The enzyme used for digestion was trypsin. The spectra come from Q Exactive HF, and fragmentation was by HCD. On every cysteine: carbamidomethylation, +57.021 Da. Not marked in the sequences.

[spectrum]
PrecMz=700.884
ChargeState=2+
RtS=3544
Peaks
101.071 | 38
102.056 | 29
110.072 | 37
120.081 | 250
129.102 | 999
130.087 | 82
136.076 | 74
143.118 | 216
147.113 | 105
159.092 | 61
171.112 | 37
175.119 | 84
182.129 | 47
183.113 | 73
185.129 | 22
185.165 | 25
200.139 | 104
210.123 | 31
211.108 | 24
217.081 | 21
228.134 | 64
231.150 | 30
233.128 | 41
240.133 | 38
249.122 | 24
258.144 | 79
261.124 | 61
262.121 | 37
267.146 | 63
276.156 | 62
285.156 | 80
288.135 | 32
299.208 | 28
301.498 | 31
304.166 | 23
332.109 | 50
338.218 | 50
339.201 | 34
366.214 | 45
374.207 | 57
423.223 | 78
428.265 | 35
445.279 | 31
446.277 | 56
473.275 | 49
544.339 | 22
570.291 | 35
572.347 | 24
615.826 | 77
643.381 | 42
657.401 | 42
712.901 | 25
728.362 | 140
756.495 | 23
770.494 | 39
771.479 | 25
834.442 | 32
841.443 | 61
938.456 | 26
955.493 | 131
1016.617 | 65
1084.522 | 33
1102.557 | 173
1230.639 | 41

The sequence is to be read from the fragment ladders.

The neutral mass calculated from the precursor m/z 700.884 and charge 2+ is 1399.753 Da.

Start at 19.018 (water plus a proton) and follow the y series from the C-terminus:
y1 147.113: +128.095 = K
y2 276.156: +129.043 = E
y3 423.223: +147.067 = F
y4 570.291: +147.068 = F
y6 728.362: +158.071 = a mass that would fit A + S, or G + T
y7 841.443: +113.081 = L/I
y8 955.493: +114.050 = N
y9 1102.557: +147.064 = F
y10 1230.639: +128.082 = K
Remaining mass between the last y ion and MH+: 170.12 = a mass that would fit A + V, or G + L/I

The b-ion series, read from the N-terminus, with a start of 1.007 (one proton):
b2 171.112: +170.105 = a mass that would fit A + V, or G + L/I
b3 299.208: +128.096 = K
b4 446.277: +147.069 = F

Partial sequence: <gap 170.105>KFNL<gap 158.071>FFEK. Leu and Ile weigh the same, so both are written L.

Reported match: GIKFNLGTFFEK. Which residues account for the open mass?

Gap 170.105 -> GI (170.106)
Gap 158.071 -> GT (158.069)
Its calculated mass is 1399.750 Da, and the precursor gives 1399.753.

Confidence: firm
Explained peaks:
- immonium E, 102.056
- immonium F, 120.081
- y1-H2O, 129.102
- y1-NH3, 130.087
- a2, 143.118
- y1, 147.113
- b2, 171.112
- y2-H2O, 258.144
- y2, 276.156
- b3, 299.208
- y3, 423.223
- b4-H2O, 428.265
- b4, 446.277
- y4, 570.291
- y10^2+, 615.826
- y6, 728.362
- y7, 841.443
- y8-NH3, 938.456
- y8, 955.493
- y9, 1102.557
- y10, 1230.639
Another precursor seems to contribute: QVGVPYIVVALNK/2 at m/z 700.42, with b2 228.134, b3 285.156, y4 445.279, y7 756.495, y9 1016.617